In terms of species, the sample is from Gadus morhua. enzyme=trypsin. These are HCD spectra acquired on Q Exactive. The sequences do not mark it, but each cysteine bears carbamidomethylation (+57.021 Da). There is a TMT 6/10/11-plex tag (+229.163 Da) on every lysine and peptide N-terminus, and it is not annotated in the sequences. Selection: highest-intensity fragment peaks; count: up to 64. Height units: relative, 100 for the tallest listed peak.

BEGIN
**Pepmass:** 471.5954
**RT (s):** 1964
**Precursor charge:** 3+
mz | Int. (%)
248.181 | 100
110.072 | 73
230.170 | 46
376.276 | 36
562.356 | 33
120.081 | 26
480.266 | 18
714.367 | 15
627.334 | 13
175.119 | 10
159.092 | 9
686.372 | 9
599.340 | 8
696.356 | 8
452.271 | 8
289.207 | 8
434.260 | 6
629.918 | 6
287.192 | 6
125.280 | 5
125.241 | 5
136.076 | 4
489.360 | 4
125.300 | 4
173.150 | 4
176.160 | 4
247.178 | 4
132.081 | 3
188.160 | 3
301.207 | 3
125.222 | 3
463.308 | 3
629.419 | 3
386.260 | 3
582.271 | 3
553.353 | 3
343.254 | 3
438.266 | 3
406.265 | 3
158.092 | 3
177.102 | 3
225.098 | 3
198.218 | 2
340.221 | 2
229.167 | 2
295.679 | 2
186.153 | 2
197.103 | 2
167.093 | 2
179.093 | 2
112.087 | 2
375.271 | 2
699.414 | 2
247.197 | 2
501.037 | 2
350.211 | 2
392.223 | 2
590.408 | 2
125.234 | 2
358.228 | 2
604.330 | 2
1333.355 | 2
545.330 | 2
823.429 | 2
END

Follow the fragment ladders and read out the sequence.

The neutral mass of the precursor (m/z 471.5954, 3+) is 1411.764 Da.

y series, C-terminal residue first, counted from water plus a proton (19.018):
y1 376.276: +357.258 = K(+229.16)
y2 562.356: +186.080 = W
y3 699.414: +137.058 = H
Delta (MH+ - last y): 713.36 = residues left unassigned

Reading from the N-terminal end, the b series starts at a proton (1.007):
b2 480.266: +479.259 = possibly S + Y, after taking off the terminal +229.16 (order not shown)
b3 627.334: +147.068 = F
b4 714.367: +87.033 = S
The last b ion falls 680.39 short of MH+ minus water, which corresponds to residues left unassigned

Partial sequence: <479.259>FSHWK.

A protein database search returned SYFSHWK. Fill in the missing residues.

(tmt)-SY weighs 479.258, for the gap of 479.259.
The whole peptide comes to 1411.765 Da, against 1411.764 measured.

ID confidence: good
Labelled peaks:
  110.07 immonium H
  120.08 immonium F
  136.08 immonium Y
  159.09 immonium W
  197.10 int(SH-CO)
  225.10 int(SH)
  230.17 intact tag
  289.21 a1
  350.21 y3++
  376.28 y1
  452.27 a2
  480.27 b2
  545.33 y2-NH3
  562.36 y2
  599.34 a3
  627.33 b3
  686.37 a4
  696.36 b4-H2O
  699.41 y3
  714.37 b4